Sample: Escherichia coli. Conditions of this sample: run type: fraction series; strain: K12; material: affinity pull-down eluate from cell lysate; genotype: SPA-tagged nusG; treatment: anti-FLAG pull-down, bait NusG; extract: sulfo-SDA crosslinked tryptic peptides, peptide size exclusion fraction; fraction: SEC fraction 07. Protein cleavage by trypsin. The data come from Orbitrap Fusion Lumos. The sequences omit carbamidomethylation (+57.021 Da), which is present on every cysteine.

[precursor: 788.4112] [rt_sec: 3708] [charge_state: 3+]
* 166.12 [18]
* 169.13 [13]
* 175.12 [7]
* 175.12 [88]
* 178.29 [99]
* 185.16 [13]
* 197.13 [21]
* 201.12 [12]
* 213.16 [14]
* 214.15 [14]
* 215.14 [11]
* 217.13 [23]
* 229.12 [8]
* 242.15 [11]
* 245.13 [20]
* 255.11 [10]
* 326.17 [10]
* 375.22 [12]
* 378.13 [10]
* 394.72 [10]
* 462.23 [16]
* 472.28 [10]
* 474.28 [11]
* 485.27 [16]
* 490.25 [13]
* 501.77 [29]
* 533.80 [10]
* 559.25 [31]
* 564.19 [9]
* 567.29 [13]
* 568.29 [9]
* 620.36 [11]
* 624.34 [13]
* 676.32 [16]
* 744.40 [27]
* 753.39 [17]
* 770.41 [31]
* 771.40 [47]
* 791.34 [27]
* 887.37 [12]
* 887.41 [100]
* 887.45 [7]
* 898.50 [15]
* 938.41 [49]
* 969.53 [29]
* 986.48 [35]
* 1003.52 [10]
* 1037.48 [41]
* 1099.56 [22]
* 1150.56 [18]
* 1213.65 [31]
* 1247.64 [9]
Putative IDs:
1. KVSLELGGNAPFIVFDDADLDK - 90%
PTMs: none; Elemental formula: C107H167N25O35; Monoisotopic mass: 2362.2056 Da; Backbone bonds with an ion: 10 of 21; Protein match: Succinate-semialdehyde dehydrogenase [NADP(+)] GabD (gabD, P25526); Protein positions: 251-272
Peak labels:
- y(3), 375.22
- int(FDD), 378.13
- b(10)++, 485.27
- y(4), 490.25
- b(11)++, 533.80
- y(6), 676.32
- y(7), 791.34
- b(9), 898.50
- y(8), 938.41
- b(10), 969.53
- y(9), 1037.48
- y(10), 1150.56
- b(12), 1213.65